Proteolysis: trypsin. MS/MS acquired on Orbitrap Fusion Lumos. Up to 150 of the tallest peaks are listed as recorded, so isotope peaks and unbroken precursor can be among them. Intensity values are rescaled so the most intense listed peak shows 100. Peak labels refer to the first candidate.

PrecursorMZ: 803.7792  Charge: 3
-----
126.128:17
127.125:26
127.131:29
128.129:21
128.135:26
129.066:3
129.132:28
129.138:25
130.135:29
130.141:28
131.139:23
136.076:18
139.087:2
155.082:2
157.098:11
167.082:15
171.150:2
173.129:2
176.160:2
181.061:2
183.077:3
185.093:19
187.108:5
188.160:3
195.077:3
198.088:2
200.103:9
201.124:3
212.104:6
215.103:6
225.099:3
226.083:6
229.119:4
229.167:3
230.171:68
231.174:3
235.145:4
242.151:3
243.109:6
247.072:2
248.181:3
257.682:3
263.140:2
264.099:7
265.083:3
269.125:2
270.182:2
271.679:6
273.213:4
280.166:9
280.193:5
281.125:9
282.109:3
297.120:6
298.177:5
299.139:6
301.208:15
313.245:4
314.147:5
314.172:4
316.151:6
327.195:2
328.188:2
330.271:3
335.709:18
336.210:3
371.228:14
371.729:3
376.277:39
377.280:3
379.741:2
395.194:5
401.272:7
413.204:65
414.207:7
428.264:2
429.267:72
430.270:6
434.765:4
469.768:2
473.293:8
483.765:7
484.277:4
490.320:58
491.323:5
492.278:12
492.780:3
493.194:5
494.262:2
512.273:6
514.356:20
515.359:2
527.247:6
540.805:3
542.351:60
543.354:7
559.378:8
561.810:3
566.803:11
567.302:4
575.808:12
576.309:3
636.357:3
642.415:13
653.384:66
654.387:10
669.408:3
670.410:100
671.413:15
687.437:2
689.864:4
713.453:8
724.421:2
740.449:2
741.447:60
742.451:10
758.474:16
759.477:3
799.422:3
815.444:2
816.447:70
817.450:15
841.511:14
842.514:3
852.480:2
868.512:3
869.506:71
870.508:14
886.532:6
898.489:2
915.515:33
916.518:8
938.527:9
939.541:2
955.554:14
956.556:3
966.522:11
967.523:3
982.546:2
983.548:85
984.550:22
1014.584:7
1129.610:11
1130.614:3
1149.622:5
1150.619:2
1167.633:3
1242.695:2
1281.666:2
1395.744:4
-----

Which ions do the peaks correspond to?
- 376.277: y1
- 490.320: y2
- 653.384: y3
- 327.195: y3^2+
- 816.447: y4
- 915.515: y5
- 1014.584: y6
- 1129.610: y7
- 1242.695: y8
- 301.208: b1
- 429.267: b2
- 542.351: b3
- 670.410: b4
- 741.447: b5
- 869.506: b6
- 983.548: b7
- 1167.633: b9
- 1395.744: b11
- 473.293: y2-NH3
- 636.357: y3-NH3
- 799.422: y4-NH3
- 898.489: y5-NH3
- 724.421: b5-NH3
- 852.480: b6-NH3
- 966.522: b7-NH3
- 1149.622: b9-H2O
- 273.213: a1
- 401.272: a2
- 514.356: a3
- 642.415: a4
- 713.453: a5
- 841.511: a6
- 955.554: a7
- 157.098: int PS-CO
- 167.082: int PS-H2O
- 173.129: int SI-CO
- 185.093: int PS
- 187.108: int DV-CO
- 200.103: int QA
- 201.124: int SI
- 212.104: int NP
- 215.103: int DV
- 229.119: int ID
- 235.145: int VY-CO
- 242.151: int QI
- 243.109: int QN
- 263.140: int VY
- 280.166: int PSI-H2O
- 298.177: int PSI
- 314.147: int AQN
- 314.172: int DVV
- 316.151: int SID
- 328.188: int IDV
- 413.204: int PSID
- 512.273: int PSIDV
- 136.076: Y immonium
- 230.171: cleaved tag
- 126.128: tag reporter
- 127.125: tag reporter
- 127.131: tag reporter
- 128.129: tag reporter
- 128.135: tag reporter
- 129.132: tag reporter
- 129.138: tag reporter
- 130.135: tag reporter
- 130.141: tag reporter
- 131.139: tag reporter
- 231.174: cleaved tag isotope
- 377.280: y1 isotope
- 414.207: int PSID isotope
- 430.270: b2 isotope
- 491.323: y2 isotope
- 515.359: a3 isotope
- 543.354: b3 isotope
- 654.387: y3 isotope
- 671.413: b4 isotope
- 742.451: b5 isotope
- 817.450: y4 isotope
- 842.514: a6 isotope
- 870.508: b6 isotope
- 916.518: y5 isotope
- 956.556: a7 isotope
- 967.523: b7-NH3 isotope
- 984.550: b7 isotope
- 1130.614: y7 isotope
- 1150.619: b9-H2O isotope

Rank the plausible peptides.
[+229.1629]-AQIQAQNPSIDVVYYNK[+229.1629]
Estimated probability: 0.99

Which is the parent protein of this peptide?
Sideroflexin-3 (Sfxn3, Q91V61), residues 303 to 319.

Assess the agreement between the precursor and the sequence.
Compared with the calculated m/z (803.7775), the error amounts to +2.2 ppm.

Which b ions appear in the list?
b1, b2, b3, b4, b5, b6, b7, b9 and b11.